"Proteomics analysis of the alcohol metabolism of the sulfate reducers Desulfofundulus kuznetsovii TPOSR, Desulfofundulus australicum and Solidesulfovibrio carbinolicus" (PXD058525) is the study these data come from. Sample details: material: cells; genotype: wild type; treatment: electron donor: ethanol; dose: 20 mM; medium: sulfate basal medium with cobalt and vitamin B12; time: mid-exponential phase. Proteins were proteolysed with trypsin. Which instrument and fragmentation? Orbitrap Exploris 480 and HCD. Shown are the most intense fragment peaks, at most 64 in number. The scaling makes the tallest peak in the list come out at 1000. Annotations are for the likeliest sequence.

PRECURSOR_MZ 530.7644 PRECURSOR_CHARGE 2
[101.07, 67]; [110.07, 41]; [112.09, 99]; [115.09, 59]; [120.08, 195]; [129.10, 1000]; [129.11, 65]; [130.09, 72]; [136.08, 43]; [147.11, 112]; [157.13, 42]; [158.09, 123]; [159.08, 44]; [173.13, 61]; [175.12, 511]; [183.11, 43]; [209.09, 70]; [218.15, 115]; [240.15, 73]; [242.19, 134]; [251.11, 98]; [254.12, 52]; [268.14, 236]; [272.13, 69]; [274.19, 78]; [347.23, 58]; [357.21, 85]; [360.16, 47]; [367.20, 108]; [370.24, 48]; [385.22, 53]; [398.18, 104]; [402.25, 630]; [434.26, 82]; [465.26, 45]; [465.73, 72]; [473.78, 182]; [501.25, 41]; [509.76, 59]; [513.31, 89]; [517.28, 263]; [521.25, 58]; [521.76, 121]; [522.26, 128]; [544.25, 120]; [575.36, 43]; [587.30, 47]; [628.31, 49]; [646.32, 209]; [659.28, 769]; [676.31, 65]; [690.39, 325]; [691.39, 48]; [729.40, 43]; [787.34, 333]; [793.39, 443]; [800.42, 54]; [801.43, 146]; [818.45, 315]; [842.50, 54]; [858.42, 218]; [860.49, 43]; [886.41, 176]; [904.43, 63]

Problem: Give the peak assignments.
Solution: 101.07 (imm(Q)); 112.09 (imm(R-NH3)); 120.08 (imm(F)); 129.11 (imm(R)); 158.09 (y1-NH3); 175.12 (y1); 240.15 (a2); 251.11 (b2-NH3); 268.14 (b2); 274.19 (y2); 385.22 (y3-NH3); 398.18 (b3-NH3); 402.25 (y3); 517.28 (y4); 521.76 (prec-H2O++); 522.26 (prec-NH3++); 544.25 (b4); 628.31 (y5-H2O); 646.32 (y5); 659.28 (b5); 787.34 (b6); 793.39 (y6); 858.42 (a7); 886.41 (b7)

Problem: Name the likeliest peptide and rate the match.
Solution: [-17.0265]-QRFEDQVR [very high, 99%]

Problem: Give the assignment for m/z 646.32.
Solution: For m/z 646.32, the assignment is y5: the last 5 residues (EDQVR), charge 1+.

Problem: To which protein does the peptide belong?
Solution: Lysine--tRNA ligase (lysS, A0A4P6HML2, Solidesulfovibrio carbinolicus), residues 458 to 465.

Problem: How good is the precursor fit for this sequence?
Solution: Against the calculated m/z of 530.7622, the error is +4.2 ppm.

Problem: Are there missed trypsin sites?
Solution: The sequence shows 1: after R2.